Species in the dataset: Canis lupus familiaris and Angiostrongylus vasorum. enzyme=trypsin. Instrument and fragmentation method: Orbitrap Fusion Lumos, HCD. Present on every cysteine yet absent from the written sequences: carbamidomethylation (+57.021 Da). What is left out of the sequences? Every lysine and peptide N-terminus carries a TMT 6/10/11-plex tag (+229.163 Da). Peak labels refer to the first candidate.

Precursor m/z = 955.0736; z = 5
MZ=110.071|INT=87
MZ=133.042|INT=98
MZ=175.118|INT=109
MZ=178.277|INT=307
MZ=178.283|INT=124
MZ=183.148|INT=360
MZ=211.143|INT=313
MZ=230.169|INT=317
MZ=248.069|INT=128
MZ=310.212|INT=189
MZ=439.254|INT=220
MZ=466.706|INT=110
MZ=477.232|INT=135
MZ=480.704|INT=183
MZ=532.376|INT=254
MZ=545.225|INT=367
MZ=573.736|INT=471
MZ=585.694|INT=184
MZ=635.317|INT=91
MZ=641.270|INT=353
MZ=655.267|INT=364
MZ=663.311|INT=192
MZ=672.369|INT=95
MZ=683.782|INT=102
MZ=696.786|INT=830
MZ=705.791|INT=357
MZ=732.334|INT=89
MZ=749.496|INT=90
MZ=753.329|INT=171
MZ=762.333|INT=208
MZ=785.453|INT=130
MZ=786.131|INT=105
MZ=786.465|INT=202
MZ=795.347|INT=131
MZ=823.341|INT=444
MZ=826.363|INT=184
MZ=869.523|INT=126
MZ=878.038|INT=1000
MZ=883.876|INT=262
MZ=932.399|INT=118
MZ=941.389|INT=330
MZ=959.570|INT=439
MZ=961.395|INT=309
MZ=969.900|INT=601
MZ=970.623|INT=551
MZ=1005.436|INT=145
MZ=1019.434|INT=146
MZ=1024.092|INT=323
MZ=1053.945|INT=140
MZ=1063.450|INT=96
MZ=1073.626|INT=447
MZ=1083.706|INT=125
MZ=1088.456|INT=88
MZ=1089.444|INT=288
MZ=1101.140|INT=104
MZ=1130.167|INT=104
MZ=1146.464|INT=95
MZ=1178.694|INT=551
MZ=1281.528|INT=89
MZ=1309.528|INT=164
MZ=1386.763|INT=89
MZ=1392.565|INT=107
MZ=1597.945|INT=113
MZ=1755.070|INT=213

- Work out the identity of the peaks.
    175.118 y1
  532.376 y2
  970.623 y6
  1083.706 y7
  749.496 y9++
  1755.070 y11
  878.038 y11++
  585.694 y11+++
  959.570 y12++
  1024.092 y13++
  1073.626 y14++
  1130.167 y15++
  1178.694 y16++
  786.131 y16+++
  477.232 b2
  663.311 b3
  823.341 b4
  480.704 b5++
  1089.444 b6
  545.225 b6++
  1146.464 b7
  573.736 b7++
  1309.528 b8
  655.267 b8++
  705.791 b9++
  762.333 b10++
  826.363 b11++
  883.876 b12++
  941.389 b13++
  969.900 b14++
  1019.434 b15++
  869.523 y11-NH3++
  1392.565 b9-H2O
  696.786 b9-H2O++
  753.329 b10-H2O++
  961.395 b14-NH3++
  1053.945 b16-H2O++
  635.317 a3
  795.347 a4
  1281.528 a8
  183.148 PI-CO internal
  211.143 PI internal
  248.069 SC internal
  310.212 PIV internal
  439.254 PIVE internal
  672.369 PCGK internal
  785.453 PCGKI internal
  110.071 immonium H
  133.042 immonium C(cam)
  230.169 tag ion
  786.465 y16+++ iso1

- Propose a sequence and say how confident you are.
  SCWCHEGYTLQDDGVSCMPIVEYPCGKIPVLEKR (0.99)

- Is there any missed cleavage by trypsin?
  2 (after K27 and K33).